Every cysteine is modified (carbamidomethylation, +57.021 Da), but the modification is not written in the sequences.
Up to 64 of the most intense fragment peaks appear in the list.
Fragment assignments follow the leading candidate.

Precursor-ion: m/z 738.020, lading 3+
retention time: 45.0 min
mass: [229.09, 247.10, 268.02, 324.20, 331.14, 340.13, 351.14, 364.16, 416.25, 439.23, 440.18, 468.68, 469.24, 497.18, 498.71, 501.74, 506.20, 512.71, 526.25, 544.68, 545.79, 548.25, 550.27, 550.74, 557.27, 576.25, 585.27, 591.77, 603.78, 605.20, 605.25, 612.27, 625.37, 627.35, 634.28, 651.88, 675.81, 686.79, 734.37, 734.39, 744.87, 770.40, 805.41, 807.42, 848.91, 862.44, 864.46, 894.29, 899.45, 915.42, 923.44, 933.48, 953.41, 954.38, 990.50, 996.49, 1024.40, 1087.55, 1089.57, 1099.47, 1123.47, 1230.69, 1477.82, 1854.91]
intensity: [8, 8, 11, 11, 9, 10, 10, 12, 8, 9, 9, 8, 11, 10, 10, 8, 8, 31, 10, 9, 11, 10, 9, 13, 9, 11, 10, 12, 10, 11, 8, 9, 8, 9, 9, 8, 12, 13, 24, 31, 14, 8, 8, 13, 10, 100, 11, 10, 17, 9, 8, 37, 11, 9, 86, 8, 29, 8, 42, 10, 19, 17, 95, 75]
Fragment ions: no assignments
Candidate peptides: unidentified
Measured neutral mass: 2211.038 Da

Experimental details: Sampled organism(s): Caulobacter vibrioides NA1000. The sample: strain: NA1000; medium: PYE. Digestion enzyme: trypsin. Run on timsTOF Pro.